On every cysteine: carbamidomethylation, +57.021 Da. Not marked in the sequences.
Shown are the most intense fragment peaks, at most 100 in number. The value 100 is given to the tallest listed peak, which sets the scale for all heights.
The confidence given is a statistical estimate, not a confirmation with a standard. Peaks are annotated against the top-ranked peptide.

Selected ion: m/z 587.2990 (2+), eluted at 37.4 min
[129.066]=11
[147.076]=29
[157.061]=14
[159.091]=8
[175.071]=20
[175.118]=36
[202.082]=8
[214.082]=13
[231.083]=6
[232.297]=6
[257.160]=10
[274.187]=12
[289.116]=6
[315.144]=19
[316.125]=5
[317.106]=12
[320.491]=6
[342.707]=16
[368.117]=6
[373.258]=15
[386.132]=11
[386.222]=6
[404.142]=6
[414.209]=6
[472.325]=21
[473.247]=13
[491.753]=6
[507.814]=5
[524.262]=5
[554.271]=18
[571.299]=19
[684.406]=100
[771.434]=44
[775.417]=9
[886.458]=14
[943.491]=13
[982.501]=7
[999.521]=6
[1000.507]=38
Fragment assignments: 175.12 -> y1 +R | 274.19 -> y2 +V | 373.26 -> y3 +V | 472.33 -> y4 +V | 684.41 -> y6 +PD | 342.71 -> y6++ | 771.43 -> y7 +S | 386.22 -> y7++ | 999.52 -> y10 +GGN | 175.07 -> b2 +SS | 289.12 -> b4 +GG | 257.16 -> y2-NH3 | 982.50 -> y10-NH3 | 491.75 -> y10-NH3++ | 157.06 -> b2-H2O | 214.08 -> b3-H2O | 386.13 -> b5-NH3 | 147.08 -> a2 | 202.08 -> internal-NS | 316.13 -> internal-SGGN
First choice: SSGGNSPDVVVR, secure
Mass error: +4.2 ppm | Intensity explained: 64% | Protein: Metalloendopeptidase (RvY_04440-1, A0A1D1UYF1) | Species: Ramazzottius varieornatus | Precursor neutral mass: 1172.583 Da | Order taken from the database: P7-D8

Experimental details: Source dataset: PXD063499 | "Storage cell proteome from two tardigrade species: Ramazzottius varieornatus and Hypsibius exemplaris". The study's record names Ramazzottius varieornatus and Hypsibius exemplaris. Sample conditions: material: storage cells; treatment: starved 48 h. Protease: trypsin. Data were collected with HCD fragmentation on Orbitrap Exploris 480.